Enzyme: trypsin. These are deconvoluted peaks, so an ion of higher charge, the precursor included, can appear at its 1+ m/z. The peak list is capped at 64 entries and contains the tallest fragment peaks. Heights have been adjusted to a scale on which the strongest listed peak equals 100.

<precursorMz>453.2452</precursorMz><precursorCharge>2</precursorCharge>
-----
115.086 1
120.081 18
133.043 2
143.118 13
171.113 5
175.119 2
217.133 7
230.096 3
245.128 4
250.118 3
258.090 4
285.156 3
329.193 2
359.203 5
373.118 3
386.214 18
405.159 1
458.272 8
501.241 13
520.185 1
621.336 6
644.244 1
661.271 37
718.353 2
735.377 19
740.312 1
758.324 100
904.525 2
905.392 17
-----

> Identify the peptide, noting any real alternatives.
1. AVNYVSPR [confident]

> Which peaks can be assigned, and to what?
m/z 143.118: a2
m/z 171.113: b2
m/z 175.119: y1
m/z 285.156: b3
m/z 359.203: y3
m/z 458.272: y4
m/z 621.336: y5
m/z 718.353: y6-NH3
m/z 735.377: y6

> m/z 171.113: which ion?
m/z 171.113 corresponds to b2, i.e. the first 2 residues (AV), charge 1+.

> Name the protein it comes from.
Photosystem II CP43 reaction center protein (psbC, Q3C1I3, Nicotiana sylvestris), residues 404 to 411; number of other genes with the same peptide: 1.

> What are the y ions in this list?
y1, y3, y4, y5 and y6.